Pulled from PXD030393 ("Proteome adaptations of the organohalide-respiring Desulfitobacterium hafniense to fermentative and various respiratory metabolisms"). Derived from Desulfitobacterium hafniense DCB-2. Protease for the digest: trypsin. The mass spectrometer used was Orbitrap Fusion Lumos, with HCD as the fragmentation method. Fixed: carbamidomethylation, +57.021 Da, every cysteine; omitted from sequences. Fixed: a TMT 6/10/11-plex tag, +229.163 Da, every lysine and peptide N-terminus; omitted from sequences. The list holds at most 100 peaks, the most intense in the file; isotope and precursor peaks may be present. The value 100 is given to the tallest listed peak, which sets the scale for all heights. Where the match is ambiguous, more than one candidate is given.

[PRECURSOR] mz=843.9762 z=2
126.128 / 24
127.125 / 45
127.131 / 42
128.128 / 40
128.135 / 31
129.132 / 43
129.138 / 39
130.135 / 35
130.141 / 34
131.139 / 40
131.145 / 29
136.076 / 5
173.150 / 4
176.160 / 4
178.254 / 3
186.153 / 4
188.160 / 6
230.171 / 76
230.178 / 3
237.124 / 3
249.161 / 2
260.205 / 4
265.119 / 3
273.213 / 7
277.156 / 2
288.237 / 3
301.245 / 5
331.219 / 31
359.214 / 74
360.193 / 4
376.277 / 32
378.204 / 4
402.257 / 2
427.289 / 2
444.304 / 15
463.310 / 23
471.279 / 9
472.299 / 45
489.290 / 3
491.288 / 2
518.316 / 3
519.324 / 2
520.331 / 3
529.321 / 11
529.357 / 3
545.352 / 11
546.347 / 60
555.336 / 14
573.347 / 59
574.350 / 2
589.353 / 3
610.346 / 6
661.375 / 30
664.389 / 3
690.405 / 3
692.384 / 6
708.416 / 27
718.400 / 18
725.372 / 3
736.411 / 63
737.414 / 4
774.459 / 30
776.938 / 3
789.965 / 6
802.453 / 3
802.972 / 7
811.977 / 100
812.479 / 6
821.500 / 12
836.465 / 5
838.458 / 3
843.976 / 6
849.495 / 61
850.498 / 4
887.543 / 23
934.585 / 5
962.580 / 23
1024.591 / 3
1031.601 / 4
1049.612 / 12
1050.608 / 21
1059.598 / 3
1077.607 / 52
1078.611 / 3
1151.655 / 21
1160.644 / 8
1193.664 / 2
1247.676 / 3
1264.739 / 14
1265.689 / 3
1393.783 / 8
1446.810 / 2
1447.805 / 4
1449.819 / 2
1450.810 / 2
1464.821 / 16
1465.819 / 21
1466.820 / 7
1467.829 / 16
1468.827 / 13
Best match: ELTYLLDM(ox)SK
Probability: 0.99
Formula: C70[13C]8H129N13[15N]2O23S | Error: +3.7 ppm | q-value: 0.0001 | Order not fixed by the main ion series: none
Fragment annotation: 376.28: y1, 463.31: y2, 610.35: y3, 725.37: y4, 838.46: y5, 359.21: b1, 472.30: b2, 573.35: b3, 736.41: b4, 849.50: b5, 962.58: b6, 1077.61: b7, 546.35: y3-CH4SO, 661.38: y4-CH4SO, 774.46: y5-CH4SO, 887.54: y6-CH4SO, 1050.61: y7-CH4SO, 1151.66: y8-CH4SO, 1264.74: y9-CH4SO, 555.34: b3-H2O, 718.40: b4-H2O, 1059.60: b7-H2O, 1160.64: b8-CH4SO, 1247.68: b9-CH4SO, 331.22: a1, 444.30: a2, 545.35: a3, 708.42: a4, 821.50: a5, 934.59: a6, 1049.61: a7, 811.98: precursor-CH4SO++, 843.98: precursor++, 237.12: internal TY-CO, 249.16: internal YL-CO, 265.12: internal TY, 277.16: internal YL, 360.19: internal LTY-H2O, 378.20: internal LTY, 491.29: internal LTYL, 136.08: Y immonium, 230.17: cleaved tag, 126.13: reporter ion, 127.13: reporter ion, 127.13: reporter ion, 128.13: reporter ion, 128.14: reporter ion, 129.13: reporter ion, 129.14: reporter ion, 130.14: reporter ion, 130.14: reporter ion, 131.14: reporter ion, 131.15: reporter ion, 574.35: b3 M+1, 737.41: b4 M+1, 812.48: precursor-CH4SO++ M+1, 850.50: b5 M+1, 1078.61: b7 M+1